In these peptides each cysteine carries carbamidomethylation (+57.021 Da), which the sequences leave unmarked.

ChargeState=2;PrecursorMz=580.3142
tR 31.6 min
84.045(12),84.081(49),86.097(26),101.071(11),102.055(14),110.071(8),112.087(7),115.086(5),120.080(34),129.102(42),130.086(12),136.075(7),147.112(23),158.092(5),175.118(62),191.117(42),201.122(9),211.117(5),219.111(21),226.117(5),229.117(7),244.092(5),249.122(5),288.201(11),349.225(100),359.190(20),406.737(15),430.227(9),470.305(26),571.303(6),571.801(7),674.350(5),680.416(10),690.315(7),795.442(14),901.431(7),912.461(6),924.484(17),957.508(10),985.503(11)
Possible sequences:
#1 AFEDARPVVR 99%
Elemental formula: C51H82N16O15 | Mass error: -0.6 ppm | Matched intensity: 60% | Bonds covered: 5 of 9 | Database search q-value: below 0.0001
Peak identities: 84.045 = imm. E-H2O, 102.055 = imm. E, 112.087 = imm. R-NH3, 120.080 = imm. F, 158.092 = y(1)-NH3, 175.118 = y(1), 191.117 = a(2), 219.111 = b(2), 349.225 = y(6)^2, 406.737 = y(7)^2, 470.305 = y(4), 571.303 = precursor-H2O^2, 571.801 = precursor-NH3^2, 680.416 = y(6)-NH3, 690.315 = b(6), 795.442 = y(7)-NH3, 924.484 = y(8)-NH3, 957.508 = a(9), 985.503 = b(9)

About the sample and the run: The material is from Sparus aurata. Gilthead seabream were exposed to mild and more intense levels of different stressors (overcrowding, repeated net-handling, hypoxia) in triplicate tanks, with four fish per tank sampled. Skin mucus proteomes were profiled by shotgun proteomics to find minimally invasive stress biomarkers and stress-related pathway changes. Experimental condition: material: skin mucus; treatment: hypoxia. The enzyme used for digestion was trypsin. Data were collected on Q Exactive.